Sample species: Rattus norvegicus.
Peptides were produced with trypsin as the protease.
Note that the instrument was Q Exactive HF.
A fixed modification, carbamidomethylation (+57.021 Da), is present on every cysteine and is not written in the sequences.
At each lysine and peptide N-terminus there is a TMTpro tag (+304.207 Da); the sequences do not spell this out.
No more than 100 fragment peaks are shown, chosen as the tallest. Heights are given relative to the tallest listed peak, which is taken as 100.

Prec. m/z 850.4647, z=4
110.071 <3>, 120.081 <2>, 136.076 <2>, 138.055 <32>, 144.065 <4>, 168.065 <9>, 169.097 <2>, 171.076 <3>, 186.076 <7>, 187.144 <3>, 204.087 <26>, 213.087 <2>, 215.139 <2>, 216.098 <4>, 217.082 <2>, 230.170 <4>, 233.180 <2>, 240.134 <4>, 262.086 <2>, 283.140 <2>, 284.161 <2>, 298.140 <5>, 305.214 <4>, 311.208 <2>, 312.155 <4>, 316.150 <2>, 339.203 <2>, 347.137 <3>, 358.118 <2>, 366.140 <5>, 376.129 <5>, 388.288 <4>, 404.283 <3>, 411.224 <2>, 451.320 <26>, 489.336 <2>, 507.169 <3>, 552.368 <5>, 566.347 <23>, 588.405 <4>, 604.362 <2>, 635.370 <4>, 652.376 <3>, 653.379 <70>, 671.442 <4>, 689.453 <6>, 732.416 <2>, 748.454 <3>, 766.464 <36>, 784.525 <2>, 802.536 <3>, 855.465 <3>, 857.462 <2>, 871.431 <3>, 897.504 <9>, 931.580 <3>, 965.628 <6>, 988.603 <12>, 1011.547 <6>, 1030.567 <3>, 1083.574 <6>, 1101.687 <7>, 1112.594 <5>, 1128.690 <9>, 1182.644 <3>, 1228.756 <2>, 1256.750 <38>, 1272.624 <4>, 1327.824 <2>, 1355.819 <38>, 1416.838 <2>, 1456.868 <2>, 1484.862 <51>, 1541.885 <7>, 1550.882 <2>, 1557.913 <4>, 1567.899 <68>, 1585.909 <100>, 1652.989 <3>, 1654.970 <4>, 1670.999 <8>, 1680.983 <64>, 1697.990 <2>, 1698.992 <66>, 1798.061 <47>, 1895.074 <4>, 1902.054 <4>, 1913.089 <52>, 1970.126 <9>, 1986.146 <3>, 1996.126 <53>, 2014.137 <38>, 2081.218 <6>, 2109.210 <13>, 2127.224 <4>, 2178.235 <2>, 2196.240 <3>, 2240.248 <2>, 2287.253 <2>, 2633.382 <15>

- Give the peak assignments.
  451.32 [y1] | 566.35 [y2] | 653.38 [y3] | 766.46 [y4] | 897.50 [y5] | 1011.55 [y6] | 1112.59 [y7] | 1272.62 [y8] | 404.28 [b1] | 965.63 [b3] | 1128.69 [b4] | 1256.75 [b5] | 1355.82 [b6] | 1484.86 [b7] | 1585.91 [b8] | 1698.99 [b9] | 1798.06 [b10] | 1913.09 [b11] | 2014.14 [b12] | 2127.22 [b13] | 2287.25 [b14] | 2633.38 [b17] | 635.37 [y3-H2O] | 748.45 [y4-H2O] | 1567.90 [b8-H2O] | 1680.98 [b9-H2O] | 1895.07 [b11-H2O] | 1996.13 [b12-H2O] | 2109.21 [b13-H2O] | 1228.76 [a5] | 1327.82 [a6] | 1456.87 [a7] | 1557.91 [a8] | 1671.00 [a9] | 1986.15 [a12] | 187.14 [internal TI-CO] | 215.14 [internal TI] | 216.10 [internal TN] | 217.08 [internal DT] | 262.09 [internal CT] | 298.14 [internal VDT-H2O] | 316.15 [internal VDT] | 347.14 [internal TNM] | 358.12 [internal CTN-H2O] | 376.13 [internal CTN] | 507.17 [internal CTNM] | 136.08 [immonium Y] | 305.21 [intact tag]

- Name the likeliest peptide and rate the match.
  VKEYQVETIVDTLCTNMLSDK
Confidence in the match: 99%

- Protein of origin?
  Cullin-associated NEDD8-dissociated protein 1 (Cand1, P97536), residues 79 to 99.

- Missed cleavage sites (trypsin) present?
  The sequence shows 1: after K2.